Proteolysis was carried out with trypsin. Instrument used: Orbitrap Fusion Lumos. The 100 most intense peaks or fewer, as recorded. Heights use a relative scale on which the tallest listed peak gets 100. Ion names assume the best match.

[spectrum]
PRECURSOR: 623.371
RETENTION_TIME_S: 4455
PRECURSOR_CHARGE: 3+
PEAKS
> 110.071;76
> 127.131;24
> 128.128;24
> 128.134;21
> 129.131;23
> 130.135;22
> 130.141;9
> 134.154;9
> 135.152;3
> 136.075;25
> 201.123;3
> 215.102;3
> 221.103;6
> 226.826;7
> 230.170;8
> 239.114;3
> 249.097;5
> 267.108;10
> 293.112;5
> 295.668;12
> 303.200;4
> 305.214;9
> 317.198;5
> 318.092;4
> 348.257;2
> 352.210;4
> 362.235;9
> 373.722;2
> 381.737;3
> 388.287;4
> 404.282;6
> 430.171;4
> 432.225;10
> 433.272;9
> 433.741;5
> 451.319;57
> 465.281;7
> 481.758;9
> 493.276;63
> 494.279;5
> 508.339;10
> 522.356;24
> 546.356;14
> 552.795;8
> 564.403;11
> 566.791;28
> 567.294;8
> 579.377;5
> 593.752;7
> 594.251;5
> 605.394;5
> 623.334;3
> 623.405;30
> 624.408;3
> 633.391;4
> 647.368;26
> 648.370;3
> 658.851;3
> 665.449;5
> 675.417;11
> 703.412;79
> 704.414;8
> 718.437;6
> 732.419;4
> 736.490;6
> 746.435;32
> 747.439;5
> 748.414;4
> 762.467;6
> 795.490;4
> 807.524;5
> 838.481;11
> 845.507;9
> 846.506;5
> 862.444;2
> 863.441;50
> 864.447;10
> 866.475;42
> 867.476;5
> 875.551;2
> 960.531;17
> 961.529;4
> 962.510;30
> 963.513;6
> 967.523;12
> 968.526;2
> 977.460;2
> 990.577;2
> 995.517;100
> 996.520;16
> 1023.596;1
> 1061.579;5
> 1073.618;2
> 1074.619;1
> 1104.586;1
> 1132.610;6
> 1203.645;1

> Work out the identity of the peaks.
451.319 is y1 | 522.356 is y2 | 736.490 is y4 | 807.524 is y5 | 433.272 is b1 | 546.356 is b2 | 633.391 is b3 | 748.414 is b4 | 863.441 is b5 | 962.510 is b6 | 1061.579 is b7 | 1132.610 is b8 | 303.200 is y3-H2O++ | 605.394 is a3 | 318.092 is internal-SDD | 305.214 is cleaved tag | 127.131 is reporter ion | 128.128 is reporter ion | 128.134 is reporter ion | 129.131 is reporter ion | 130.135 is reporter ion | 130.141 is reporter ion | 134.154 is reporter ion | 135.152 is reporter ion | 864.447 is b5 M+1 | 963.513 is b6 M+1

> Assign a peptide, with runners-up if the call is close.
(+304.21)-QISDDVVALTAK(+304.21) - very strong

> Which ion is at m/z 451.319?
Ion y1 is the peak at m/z 451.319: the last residue (K), charge 1+.

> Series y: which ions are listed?
y1, y2, y4 and y5.

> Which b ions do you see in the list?
b1, b2, b3, b4, b5, b6, b7 and b8.

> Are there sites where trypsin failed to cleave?
It has none.